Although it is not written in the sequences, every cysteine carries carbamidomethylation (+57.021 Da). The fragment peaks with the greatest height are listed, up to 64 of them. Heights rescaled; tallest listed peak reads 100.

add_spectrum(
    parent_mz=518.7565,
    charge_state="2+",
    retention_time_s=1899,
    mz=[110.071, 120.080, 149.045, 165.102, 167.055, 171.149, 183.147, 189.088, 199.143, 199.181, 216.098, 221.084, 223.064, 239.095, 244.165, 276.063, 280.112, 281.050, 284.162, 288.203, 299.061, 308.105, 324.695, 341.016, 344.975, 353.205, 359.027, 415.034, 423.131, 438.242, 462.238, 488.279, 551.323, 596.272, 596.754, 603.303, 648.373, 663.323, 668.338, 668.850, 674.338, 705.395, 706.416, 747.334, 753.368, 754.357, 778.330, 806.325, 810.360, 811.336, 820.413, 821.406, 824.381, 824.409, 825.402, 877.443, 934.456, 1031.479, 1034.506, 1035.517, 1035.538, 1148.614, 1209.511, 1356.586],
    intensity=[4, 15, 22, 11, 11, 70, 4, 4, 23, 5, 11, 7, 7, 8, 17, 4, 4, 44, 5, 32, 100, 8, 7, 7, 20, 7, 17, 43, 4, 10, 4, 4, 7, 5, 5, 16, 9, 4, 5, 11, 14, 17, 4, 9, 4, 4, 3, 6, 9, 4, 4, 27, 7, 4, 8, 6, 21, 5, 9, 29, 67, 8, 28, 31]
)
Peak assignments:
120.080  imm F
216.098  b(2)+
488.279  y(4)+
603.303  y(5)+
674.338  y(6)+
821.406  y(7)+
Rank 1: TNFADIEAR
Posterior probability: 0.90
Formula: C44H69N13O16; Calculated mass: 1035.4985 Da; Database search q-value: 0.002; From protein: ADP-ribosylation factor GTPase activating protein 3, isoform H (ArfGAP3, A8JNX0); Protein positions: 240-248; Protein's organism: Drosophila melanogaster; Neutral mass: 1035.498 Da; Order not fixed by the main ion series: T1-N2, I6-R9
Probably co-isolated: VVFCDGGDGPLGHPK (3+, m/z 518.92): b(2)+ 199.143, y(2)+ 244.165, y(4)+ 438.242, y(5)+ 551.323, y(6)+ 648.373, y(7)+ 705.395, y(9)+ 877.443, y(12)+ 1209.511, y(13)+ 1356.586

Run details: The sample was taken from Drosophila melanogaster. Recorded for this sample: strain: S2 cells; material: nuclear extract; extract: immunoprecipitation eluate. Cleavage enzyme: trypsin. MS instrument: Orbitrap Fusion Lumos.